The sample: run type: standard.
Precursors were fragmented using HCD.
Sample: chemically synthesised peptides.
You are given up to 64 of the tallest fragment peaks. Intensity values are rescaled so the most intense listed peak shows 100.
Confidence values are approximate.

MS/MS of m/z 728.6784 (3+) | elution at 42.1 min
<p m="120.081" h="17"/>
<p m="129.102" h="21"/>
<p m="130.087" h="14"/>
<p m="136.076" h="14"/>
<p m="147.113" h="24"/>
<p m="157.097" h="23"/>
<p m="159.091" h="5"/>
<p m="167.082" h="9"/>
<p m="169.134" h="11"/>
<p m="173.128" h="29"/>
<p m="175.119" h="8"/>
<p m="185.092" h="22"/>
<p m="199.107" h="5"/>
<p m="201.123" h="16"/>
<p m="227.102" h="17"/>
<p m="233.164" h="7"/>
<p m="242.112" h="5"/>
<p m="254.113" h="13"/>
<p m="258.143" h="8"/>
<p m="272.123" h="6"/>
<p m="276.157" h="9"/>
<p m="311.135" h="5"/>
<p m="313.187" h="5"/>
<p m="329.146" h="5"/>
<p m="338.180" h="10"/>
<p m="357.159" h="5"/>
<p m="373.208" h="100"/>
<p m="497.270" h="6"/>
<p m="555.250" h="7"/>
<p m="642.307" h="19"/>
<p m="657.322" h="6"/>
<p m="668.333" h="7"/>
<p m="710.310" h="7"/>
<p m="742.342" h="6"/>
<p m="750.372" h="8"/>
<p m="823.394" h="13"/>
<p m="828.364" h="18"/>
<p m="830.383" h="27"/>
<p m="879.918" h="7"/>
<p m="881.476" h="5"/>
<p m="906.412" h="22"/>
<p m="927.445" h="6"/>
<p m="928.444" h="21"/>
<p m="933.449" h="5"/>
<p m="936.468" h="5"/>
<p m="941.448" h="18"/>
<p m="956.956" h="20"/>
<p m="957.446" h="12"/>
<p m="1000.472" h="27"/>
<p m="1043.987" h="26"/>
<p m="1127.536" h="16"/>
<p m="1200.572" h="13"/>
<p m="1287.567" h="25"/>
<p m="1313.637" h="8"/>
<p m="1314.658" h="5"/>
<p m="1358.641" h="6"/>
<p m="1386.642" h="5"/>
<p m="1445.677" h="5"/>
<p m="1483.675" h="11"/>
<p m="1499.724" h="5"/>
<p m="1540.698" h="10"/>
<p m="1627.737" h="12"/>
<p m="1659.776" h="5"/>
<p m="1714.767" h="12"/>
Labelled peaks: {"147.113": "y1 +K", "276.157": "y2 +E", "373.208": "y3 +P", "642.307": "y6 +PGD", "927.445": "y8 +RE", "1200.572": "y10 +C(cam)L", "1313.637": "y11 +L", "657.322": "y11^2", "1499.724": "y12 +W", "750.372": "y12^2", "1659.776": "y13 +C(cam)", "830.383": "y13^2", "879.918": "y14^2 +V", "928.444": "y15^2 +P", "956.956": "y16^2 +G", "1000.472": "y17^2 +S", "1043.987": "y18^2 +S", "185.092": "b2 +PS", "272.123": "b3 +S", "329.146": "b4 +G", "906.412": "b16^2", "129.102": "y1-H2O", "130.087": "y1-NH3", "258.143": "y2-H2O", "167.082": "b2-H2O", "254.113": "b3-H2O", "311.135": "b4-H2O", "157.097": "a2", "199.107": "int(EP-CO)", "227.102": "int(EP)", "242.112": "int(SGP)", "357.159": "int(PVC(cam))", "159.091": "imm. W"}
Peptide matches:
* PSSGPVC(cam)WLC(cam)LREPGDPEK (prob. 0.99)
PTMs: carbamidomethylation on C7 and carbamidomethylation on C10; Calculated monoisotopic mass: 2183.0140 Da; Matched intensity: 61%; Bonds covered: 14 of 18; Observed mass: 2183.013 Da; Residues the ladder does not order: C10-L11, R12-E13, P14-D16